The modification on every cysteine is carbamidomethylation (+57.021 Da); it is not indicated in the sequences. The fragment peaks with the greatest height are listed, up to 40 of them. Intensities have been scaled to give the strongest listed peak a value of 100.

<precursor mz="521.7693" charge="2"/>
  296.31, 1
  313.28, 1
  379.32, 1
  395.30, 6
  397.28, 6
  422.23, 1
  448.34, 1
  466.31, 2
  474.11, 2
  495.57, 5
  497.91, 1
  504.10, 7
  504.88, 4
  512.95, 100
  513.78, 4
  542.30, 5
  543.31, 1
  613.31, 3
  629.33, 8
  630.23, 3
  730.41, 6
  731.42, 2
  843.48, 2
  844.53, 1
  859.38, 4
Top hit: QALTSFGYR
Confidence: firm
Error: -0.3 ppm; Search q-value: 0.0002; Observed mass: 1041.524 Da
Explained peaks: {"313.28": "b3", "395.30": "y3", "397.28": "b4-NH3", "512.95": "precursor-H2O++", "542.30": "y4", "543.31": "y4 iso1", "629.33": "y5", "630.23": "y5 iso1", "730.41": "y6", "731.42": "y6 iso1", "843.48": "y7", "844.53": "y7 iso1"}

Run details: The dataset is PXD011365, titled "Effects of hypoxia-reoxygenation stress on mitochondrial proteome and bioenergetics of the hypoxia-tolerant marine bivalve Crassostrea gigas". Sample: Magallana gigas. Sample details: material: gill mitochondria; extract: phosphoprotein-enriched mitochondrial proteins. Proteolytic enzyme: trypsin. The fragment scans are low resolution (about ±0.5 m/z).